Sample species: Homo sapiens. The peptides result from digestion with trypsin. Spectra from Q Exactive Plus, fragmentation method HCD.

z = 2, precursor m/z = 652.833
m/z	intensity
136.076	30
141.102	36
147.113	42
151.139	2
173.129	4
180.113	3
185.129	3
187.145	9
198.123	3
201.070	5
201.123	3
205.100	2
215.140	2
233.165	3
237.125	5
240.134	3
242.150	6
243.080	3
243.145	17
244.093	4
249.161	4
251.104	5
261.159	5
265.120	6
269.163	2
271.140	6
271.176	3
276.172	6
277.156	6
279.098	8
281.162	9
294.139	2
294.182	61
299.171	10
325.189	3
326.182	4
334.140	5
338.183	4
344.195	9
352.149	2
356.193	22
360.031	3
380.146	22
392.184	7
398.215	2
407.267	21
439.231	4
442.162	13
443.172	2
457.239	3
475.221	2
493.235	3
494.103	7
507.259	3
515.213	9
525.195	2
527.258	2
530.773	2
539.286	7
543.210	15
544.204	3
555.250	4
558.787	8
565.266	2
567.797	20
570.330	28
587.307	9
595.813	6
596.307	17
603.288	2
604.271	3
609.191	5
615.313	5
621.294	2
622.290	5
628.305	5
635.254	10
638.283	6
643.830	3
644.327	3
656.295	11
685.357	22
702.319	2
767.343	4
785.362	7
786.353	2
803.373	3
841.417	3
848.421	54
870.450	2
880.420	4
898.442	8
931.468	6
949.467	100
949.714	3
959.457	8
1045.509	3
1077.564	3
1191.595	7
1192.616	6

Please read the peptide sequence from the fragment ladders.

The precursor appears at m/z 652.833 with charge 2+; its neutral mass is 1303.651 Da.

The y ions, taken from the C-terminus, build up from water plus a proton (19.018):
y1 147.113: +128.095 = K
y2 294.182: +147.069 = F
y3 407.267: +113.085 = L/I
y4 570.330: +163.063 = Y
y5 685.357: +115.027 = D
y6 848.421: +163.064 = Y
y7 949.467: +101.046 = T
y ion 1191.595: +242.128 = maybe E + L/I, or K + N; order not shown
What remains between the final y ion and the whole peptide (MH+)? 113.06 = A with the terminal +42.01

Stepping through the b ions from the N-terminus, beginning from a proton (1.007):
b ion 356.193: +355.186 = a gap, left open
b ion 457.239: +101.046 = T

Partial sequence: [Acetyl]-A(242.128 Da)TYDYLFK. L is written for L/I.

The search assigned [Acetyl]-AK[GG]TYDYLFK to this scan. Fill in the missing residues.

Gap 242.128 -> K[GG] (242.138)
The peptide's calculated mass is 1303.645 Da.

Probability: 99%
Fragment matches: y1 +K (147.11); y2 +F (294.18); y3 +L (407.27); y4 +Y (570.33); y5 +D (685.36); y6 +Y (848.42); y7 +T (949.47); y8 +K[GG] (1191.60); y8^2 (596.31); b2 +[Acetyl]-AK[GG] (356.19); b3 +T (457.24); y2-H2O (276.17); y2-NH3 (277.16); y8-H2O^2 (587.31); b2-H2O (338.18); b3-H2O (439.23); prec-H2O^2 (643.83); internal LF-CO (233.17); internal TY-CO (237.13); internal YD-CO (251.10); internal LF (261.16); internal TY (265.12); internal YD (279.10); internal K[GG]T-H2O (326.18); internal K[GG]T (344.20); internal TYD (380.15); internal DYL (392.18); internal YDY (442.16); internal K[GG]TY (507.26); internal TYDY (543.21); internal YDYL (555.25); Imm-Y (136.08); prec-H2O^2 iso1 (644.33)